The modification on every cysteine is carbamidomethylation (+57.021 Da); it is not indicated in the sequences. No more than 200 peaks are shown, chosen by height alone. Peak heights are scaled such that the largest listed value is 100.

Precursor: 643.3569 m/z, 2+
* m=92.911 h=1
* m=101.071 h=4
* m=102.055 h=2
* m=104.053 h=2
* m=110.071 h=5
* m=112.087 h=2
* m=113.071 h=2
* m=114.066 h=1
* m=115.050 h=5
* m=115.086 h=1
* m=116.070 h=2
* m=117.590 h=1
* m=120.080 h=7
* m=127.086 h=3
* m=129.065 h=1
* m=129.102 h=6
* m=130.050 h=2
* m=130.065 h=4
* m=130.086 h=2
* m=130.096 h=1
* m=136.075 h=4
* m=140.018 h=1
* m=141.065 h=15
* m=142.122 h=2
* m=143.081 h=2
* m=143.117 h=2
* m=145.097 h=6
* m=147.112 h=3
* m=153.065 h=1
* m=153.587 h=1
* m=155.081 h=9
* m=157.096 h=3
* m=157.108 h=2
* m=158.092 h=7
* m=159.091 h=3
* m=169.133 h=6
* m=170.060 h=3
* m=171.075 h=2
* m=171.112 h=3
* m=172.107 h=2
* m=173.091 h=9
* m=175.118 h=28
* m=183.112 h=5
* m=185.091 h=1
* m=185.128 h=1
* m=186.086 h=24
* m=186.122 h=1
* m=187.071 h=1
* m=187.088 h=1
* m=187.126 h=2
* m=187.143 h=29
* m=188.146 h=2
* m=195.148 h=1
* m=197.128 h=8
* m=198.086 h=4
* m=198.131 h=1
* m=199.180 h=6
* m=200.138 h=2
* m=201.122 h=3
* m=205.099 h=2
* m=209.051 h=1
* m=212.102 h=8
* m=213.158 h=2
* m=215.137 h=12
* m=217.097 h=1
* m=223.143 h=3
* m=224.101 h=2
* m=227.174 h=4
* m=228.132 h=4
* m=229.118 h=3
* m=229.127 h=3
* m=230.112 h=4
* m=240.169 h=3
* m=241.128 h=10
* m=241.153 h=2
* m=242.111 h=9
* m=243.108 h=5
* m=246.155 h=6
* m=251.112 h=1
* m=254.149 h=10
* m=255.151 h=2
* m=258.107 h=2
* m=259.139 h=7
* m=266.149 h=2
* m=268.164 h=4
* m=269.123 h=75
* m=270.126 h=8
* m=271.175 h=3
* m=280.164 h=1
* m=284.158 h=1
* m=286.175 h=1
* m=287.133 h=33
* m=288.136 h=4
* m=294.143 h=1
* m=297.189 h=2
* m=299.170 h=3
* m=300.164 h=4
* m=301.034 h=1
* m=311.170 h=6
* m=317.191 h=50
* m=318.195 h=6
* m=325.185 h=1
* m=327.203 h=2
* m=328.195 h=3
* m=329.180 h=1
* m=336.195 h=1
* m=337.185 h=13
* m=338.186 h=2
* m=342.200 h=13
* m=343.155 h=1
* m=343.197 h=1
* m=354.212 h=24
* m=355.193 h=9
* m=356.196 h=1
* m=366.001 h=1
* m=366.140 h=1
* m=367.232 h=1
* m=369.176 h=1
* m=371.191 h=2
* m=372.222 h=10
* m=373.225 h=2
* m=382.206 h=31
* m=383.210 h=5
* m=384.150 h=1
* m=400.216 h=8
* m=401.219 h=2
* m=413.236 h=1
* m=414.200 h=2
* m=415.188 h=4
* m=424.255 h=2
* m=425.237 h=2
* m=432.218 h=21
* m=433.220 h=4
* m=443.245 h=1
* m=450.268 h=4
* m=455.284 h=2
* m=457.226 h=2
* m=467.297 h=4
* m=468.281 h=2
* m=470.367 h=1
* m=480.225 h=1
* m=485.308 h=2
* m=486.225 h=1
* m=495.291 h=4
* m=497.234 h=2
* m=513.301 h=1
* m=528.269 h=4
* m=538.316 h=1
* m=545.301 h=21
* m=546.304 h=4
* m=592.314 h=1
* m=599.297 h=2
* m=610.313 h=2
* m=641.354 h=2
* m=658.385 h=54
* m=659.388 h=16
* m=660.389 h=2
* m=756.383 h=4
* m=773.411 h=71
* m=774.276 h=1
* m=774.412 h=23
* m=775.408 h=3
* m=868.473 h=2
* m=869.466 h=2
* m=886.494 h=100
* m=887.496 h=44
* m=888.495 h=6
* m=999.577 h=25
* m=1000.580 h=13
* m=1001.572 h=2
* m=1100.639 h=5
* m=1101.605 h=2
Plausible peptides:
- GGATILDLLDAAR	secure
Modifications: none
Molecular formula: C55H96N16O19
Monoisotopic mass: 1284.7038 Da
Mass error: -3.5 ppm
Explained intensity: 75%
Bond coverage: 11 of 12
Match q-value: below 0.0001
Order taken from the database: none
Peak identities: 101.07 [internal-GA-CO]; 112.09 [R-NH3 immonium]; 115.05 [b2]; 115.09 [internal-AA-CO]; 129.07 [internal-GA]; 143.08 [internal-AA]; 145.10 [internal-AT-CO]; 155.08 [internal-AT-H2O]; 157.11 [y1-H2O]; 158.09 [a3]; 173.09 [internal-AT]; 175.12 [y1]; 186.09 [b3]; 187.07 [internal-DA]; 187.09 [b3+i]; 187.14 [internal-TI-CO]; 188.15 [internal-TI-CO+i]; 197.13 [internal-TI-H2O]; 198.13 [internal-TI-H2O+i]; 199.18 [internal-IL-CO]; 201.12 [internal-LD-CO]; 212.10 [internal-GAT-H2O]; 215.14 [internal-TI]; 227.17 [internal-IL]; 229.12 [internal-LD]; 229.13 [y2-NH3]; 230.11 [internal-GAT]; 246.16 [y2]; 258.11 [internal-DAA]; 259.14 [a4]; 268.16 [internal-ATI-H2O]; 269.12 [b4-H2O]; 270.13 [b4-H2O+i]; 286.18 [internal-ATI]; 287.13 [b4]; 288.14 [b4+i]; 300.16 [y3-NH3]; 317.19 [y3]; 318.20 [y3+i]; 342.20 [internal-ILD]; 343.20 [internal-GATI]; 371.19 [internal-LDAA]; 372.22 [a5]; 373.23 [a5+i]; 382.21 [b5-H2O]; 383.21 [b5-H2O+i]; 400.22 [b5]; 401.22 [b5+i]; 413.24 [internal-LLDA]; 415.19 [y4-NH3]; 432.22 [y4]; 433.22 [y4+i]; 443.25 [internal-TILD]; 455.28 [internal-ILDL]; 457.23 [internal-DLLD]; 485.31 [a6]; 495.29 [b6-H2O]; 513.30 [b6]; 545.30 [y5]; 546.30 [y5+i]; 610.31 [b7-H2O]; 641.35 [y6-NH3]; 658.39 [y6]; 659.39 [y6+i]; 660.39 [y6+2i]; 756.38 [y7-NH3]; 773.41 [y7]; 774.41 [y7+i]; 886.49 [y8]; 887.50 [y8+i]; 888.50 [y8+2i]; 999.58 [y9]; 1000.58 [y9+i]

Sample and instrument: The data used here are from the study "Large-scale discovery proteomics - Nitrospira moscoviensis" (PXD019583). The origin of the sample is Nitrospira moscoviensis. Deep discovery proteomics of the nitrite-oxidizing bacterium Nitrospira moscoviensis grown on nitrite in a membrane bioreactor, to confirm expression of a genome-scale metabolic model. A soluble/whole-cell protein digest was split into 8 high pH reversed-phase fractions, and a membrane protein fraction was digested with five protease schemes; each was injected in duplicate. Recorded for this sample: run type: fraction series; strain: M-1; genome: NZ_CP011801.1; material: cells; medium: NOB mineral salts medium with nitrite; setting: membrane bioreactor, steady state; extract: soluble protein fraction, high pH reversed-phase fractionated; fraction: high pH fraction 6. Digested with trypsin. Data were collected on Q Exactive.